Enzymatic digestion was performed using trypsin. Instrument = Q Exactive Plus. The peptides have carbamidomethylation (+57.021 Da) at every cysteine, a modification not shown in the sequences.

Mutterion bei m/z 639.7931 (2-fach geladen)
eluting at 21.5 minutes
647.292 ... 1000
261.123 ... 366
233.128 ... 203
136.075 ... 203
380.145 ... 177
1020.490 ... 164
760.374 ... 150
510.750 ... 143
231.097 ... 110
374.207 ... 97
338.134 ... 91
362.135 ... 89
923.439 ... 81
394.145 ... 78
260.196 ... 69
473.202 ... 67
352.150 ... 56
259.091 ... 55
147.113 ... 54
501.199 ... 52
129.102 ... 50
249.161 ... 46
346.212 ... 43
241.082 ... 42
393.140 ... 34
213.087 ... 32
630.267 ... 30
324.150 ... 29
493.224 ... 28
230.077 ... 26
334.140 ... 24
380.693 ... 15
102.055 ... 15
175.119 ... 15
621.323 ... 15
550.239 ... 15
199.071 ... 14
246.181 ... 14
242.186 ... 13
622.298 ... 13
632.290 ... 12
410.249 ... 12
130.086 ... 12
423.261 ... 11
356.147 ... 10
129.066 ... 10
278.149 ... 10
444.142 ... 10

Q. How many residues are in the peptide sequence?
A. The peptide has 10 residues.

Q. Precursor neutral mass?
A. Applying (m/z − 1.00728) × 2 yields 1277.572 Da.

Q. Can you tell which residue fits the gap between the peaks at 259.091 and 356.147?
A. That is a gap of 97.056, so it matches proline (P) (residue mass 97.053).

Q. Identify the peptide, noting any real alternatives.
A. EEPYIPNCTR [confident]

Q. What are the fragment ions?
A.
y1 175.119
y4 550.239
y5 647.292
y5++ 324.150
y6 760.374
y6++ 380.693
y7 923.439
y8 1020.490
y8++ 510.750
b2 259.091
b3 356.147
b5 632.290
y5-NH3 630.267
b2-H2O 241.082
b3-H2O 338.134
b4-H2O 501.199
a1 102.055
a2 231.097
int(PY-CO) 233.128
int(PY) 261.123
int(PYI) 374.207
Imm-Y 136.075

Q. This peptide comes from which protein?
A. alpha-glucosidase (NEZAVI_LOCUS11507, A0A9P0MRX4), residues 243 to 252.